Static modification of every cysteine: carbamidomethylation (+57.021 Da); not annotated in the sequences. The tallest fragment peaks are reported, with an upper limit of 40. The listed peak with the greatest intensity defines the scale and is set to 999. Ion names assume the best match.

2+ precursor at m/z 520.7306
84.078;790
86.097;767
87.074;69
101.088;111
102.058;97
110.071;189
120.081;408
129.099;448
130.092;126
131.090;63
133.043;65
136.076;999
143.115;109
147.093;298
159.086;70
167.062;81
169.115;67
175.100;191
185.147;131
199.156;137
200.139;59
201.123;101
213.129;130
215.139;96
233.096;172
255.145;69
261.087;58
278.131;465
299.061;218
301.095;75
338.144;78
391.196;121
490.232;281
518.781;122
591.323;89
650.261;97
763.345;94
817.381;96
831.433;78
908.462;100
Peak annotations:
- 136.076: imm. Y
- 86.097: imm. L/I
- 490.232: y4
- 391.196: b3
- 650.261: y5
- 763.345: y6
- 133.043: imm. C(cam)
- 261.087: b2-NH3
Peptide: YNLCPDMK
Probability correct: 0.90
Calculated mass: 1039.4467 Da | Matched intensity: 32% | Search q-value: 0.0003 | Measured neutral mass: 1039.447 Da | Order not fixed by the main ion series: Y1-N2, P5-K8

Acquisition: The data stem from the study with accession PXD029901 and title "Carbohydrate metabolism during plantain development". Source species: Musa AAB Group. Sample conditions: material: fruit pulp; extract: phenol extraction, ammonium acetate precipitation, tryptic digest. The proteins were cleaved with trypsin. The spectra were recorded on Q Exactive.